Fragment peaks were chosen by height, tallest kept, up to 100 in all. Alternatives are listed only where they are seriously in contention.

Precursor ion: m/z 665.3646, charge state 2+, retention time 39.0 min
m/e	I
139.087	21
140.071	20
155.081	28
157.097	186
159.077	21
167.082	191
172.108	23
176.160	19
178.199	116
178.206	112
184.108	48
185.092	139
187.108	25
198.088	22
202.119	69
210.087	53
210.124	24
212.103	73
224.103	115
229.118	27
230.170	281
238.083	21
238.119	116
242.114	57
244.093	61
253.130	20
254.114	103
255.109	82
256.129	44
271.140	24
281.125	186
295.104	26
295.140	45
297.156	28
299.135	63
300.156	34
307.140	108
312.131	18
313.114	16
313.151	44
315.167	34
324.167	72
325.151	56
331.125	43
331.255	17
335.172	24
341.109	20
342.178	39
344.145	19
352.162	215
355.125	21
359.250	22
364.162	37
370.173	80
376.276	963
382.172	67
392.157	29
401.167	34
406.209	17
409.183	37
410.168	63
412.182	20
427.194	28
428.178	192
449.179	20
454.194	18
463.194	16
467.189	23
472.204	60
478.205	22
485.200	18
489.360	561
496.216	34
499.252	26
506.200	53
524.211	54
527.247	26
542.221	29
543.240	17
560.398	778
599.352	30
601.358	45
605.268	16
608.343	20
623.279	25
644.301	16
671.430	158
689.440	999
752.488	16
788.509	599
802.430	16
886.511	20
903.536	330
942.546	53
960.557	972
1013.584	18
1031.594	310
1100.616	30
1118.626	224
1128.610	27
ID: GGPSAGDVEAIK[TMT6plex]
Assignment confidence: 99%
Alternative assignments: none in contention
PTMs: a TMT 6/10/11-plex tag on K12
Elemental formula: C54[13C]4H97N14[15N]O20
Calculated monoisotopic mass: 1328.7139 Da
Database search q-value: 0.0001
Protein match: U2 small nuclear ribonucleoprotein A' (Snrpa1, P57784)
Position in protein: 194-205
Organism: Mus musculus
Measured neutral mass: 1328.715 Da
Stretches of unproven order: none
Marked peaks:
m/z 376.276: y1 +K[TMT6plex]
m/z 489.360: y2 +I
m/z 560.398: y3 +A
m/z 689.440: y4 +E
m/z 788.509: y5 +V
m/z 903.536: y6 +D
m/z 960.557: y7 +G
m/z 1031.594: y8 +A
m/z 1118.626: y9 +S
m/z 608.343: y10++ +P
m/z 212.103: b3 +GGP
m/z 299.135: b4 +S
m/z 370.173: b5 +A
m/z 427.194: b6 +G
m/z 542.221: b7 +D
m/z 359.250: y1-NH3
m/z 671.430: y4-H2O
m/z 886.511: y6-NH3
m/z 942.546: y7-H2O
m/z 1013.584: y8-H2O
m/z 1100.616: y9-H2O
m/z 281.125: b4-H2O
m/z 352.162: b5-H2O
m/z 409.183: b6-H2O
m/z 524.211: b7-H2O
m/z 623.279: b8-H2O
m/z 184.108: a3
m/z 271.140: a4
m/z 342.178: a5
m/z 155.081: internal-GP
m/z 157.097: internal-PS-CO
m/z 159.077: internal-SA
m/z 167.082: internal-PS-H2O
m/z 185.092: internal-PS
m/z 224.103: internal-GPS-H2O
m/z 229.118: internal-VE
m/z 238.119: internal-PSA-H2O
m/z 242.114: internal-GPS
m/z 244.093: internal-AGD
m/z 256.129: internal-PSA
m/z 300.156: internal-VEA
m/z 313.151: internal-GPSA
m/z 331.125: internal-SAGD
m/z 344.145: internal-DVE
m/z 401.167: internal-GDVE
m/z 428.178: internal-PSAGD
m/z 527.247: internal-PSAGDV
m/z 230.170: whole tag

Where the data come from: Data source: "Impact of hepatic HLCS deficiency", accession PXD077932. The sample analysed here came from Mus musculus. Conditions of this sample: run type: fraction series; material: liver; genotype: Hlcs floxed; time: 24 h fasted; tmt mix: eGFP-injected control and iCre-injected Hlcs liver knockout; fraction: 4. The sample was digested using trypsin. The instrument in this experiment was Orbitrap Fusion Lumos; ions were fragmented by HCD.